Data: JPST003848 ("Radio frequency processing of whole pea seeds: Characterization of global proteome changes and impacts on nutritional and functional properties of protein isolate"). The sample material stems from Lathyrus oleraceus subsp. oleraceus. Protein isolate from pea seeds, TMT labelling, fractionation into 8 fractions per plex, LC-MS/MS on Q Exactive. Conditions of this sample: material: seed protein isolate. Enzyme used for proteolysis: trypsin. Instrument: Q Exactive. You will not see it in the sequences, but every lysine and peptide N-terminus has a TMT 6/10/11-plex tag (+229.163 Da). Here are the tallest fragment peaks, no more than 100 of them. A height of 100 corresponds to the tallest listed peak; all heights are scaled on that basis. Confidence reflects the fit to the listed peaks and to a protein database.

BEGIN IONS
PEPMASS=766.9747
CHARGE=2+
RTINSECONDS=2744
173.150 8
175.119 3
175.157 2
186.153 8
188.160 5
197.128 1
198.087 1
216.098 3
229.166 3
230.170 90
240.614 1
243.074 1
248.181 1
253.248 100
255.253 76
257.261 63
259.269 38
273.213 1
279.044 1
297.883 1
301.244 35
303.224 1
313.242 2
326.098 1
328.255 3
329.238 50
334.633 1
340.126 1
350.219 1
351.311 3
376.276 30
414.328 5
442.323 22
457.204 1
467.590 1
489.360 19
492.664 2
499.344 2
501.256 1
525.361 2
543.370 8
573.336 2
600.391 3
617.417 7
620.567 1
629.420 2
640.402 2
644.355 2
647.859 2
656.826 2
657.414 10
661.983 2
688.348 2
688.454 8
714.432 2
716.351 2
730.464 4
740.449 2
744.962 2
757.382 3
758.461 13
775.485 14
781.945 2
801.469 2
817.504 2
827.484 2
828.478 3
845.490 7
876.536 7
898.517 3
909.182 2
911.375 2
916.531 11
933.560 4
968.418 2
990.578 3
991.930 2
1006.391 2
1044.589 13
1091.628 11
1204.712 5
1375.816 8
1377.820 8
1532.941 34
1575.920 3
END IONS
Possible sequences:
1. VLTNTSAQIK: almost certain, 99%
Modifications: only the fixed ones | Elemental formula: C62[13C]8H123N15[15N]2O20 | Mass error: +0.6 ppm | Matched intensity: 51% | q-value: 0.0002 | Measured neutral mass: 1531.935 Da
Fragment matches: cleaved tag at 230.170; a1 at 301.244; b1 at 329.238; y1 at 376.276; a2 at 414.328; b2 at 442.323; y2 at 489.360; b3-H2O at 525.361; b3 at 543.370; y3-NH3 at 600.391; y3 at 617.417; a4 at 629.420; b4 at 657.414; y4 at 688.454; a5 at 730.464; b5-H2O at 740.449; b5 at 758.461; y5 at 775.485; b6-H2O at 827.484; b6 at 845.490; y6 at 876.536; b7-H2O at 898.517; b7 at 916.531; y7 at 990.578; b8 at 1044.589; y8 at 1091.628; y9 at 1204.712; p at 1532.941